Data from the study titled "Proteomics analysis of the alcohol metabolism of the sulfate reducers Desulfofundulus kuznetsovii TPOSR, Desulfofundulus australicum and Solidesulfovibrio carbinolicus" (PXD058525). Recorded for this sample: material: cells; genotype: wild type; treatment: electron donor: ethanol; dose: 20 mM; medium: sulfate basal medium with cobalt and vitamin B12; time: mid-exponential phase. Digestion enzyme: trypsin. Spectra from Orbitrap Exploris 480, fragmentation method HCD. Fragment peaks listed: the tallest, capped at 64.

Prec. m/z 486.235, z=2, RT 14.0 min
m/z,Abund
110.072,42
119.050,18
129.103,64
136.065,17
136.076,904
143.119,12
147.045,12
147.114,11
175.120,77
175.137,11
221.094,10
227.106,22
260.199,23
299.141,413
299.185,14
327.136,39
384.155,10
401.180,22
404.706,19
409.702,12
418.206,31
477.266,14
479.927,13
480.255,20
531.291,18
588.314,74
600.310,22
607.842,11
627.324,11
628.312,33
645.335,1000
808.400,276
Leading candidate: YYGGLNER
Certainty: very high, 99%
Other contenders: nothing close
Calculated monoisotopic mass: 970.4508 Da
Protein match: ATPase (C3Y92_05965, A0A4P6HI36)
Location: 280-287
Neutral mass: 970.455 Da
Stretches of unproven order: N6-E7
Explained peaks: 175.120: y1 | 418.206: y3 | 531.291: y4 | 588.314: y5 | 645.335: y6 | 808.400: y7 | 404.706: y7^2+ | 327.136: b2 | 384.155: b3 | 401.180: y3-17 | 627.324: y6-18 | 628.312: y6-17 | 299.141: a2 | 221.094: int(YG) | 136.076: immonium Y